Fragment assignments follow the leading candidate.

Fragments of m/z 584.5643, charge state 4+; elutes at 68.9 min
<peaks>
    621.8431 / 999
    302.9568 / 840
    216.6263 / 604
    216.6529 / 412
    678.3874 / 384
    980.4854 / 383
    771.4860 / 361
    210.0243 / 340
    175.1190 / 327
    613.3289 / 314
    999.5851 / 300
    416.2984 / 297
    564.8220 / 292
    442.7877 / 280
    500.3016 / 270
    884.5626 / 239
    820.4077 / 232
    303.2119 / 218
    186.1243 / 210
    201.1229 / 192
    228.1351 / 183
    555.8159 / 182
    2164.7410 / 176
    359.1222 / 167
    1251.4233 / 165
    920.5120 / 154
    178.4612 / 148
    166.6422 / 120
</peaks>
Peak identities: 175.1190 (y1) | 303.2119 (y2) | 416.2984 (y3) | 771.4860 (y6) | 884.5626 (y7) | 442.7877 (y7²⁺) | 999.5851 (y8) | 500.3016 (y8²⁺) | 564.8220 (y9²⁺) | 621.8431 (y10²⁺) | 678.3874 (y11²⁺) | 186.1243 (b2) | 980.4854 (b9) | 555.8159 (y9-H2O²⁺) | 613.3289 (y10-NH3²⁺) | 228.1351 (int LN) | 359.1222 (int NED)
Proposed peptide: GKFLQGDSFLNEDLNQLIKR
Estimated probability: 0.99
Calculated monoisotopic mass: 2334.2332 Da
Error: -2.2 ppm
From protein: Nucleolar complex protein 3 homolog (NOC3L, Q8WTT2)
Protein positions: 759-778
Taxon: Homo sapiens

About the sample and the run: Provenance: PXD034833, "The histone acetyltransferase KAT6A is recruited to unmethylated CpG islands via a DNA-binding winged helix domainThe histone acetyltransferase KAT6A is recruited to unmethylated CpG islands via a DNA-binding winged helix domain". The sample is from Homo sapiens. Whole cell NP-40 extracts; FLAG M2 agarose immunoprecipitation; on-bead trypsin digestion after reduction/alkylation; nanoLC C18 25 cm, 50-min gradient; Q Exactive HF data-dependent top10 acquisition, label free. Sample conditions: strain: HEK293; material: cells; extract: FLAG immunoprecipitation. The enzyme used for digestion was trypsin. For these measurements the instrument was Q Exactive HF and fragmentation was done by HCD.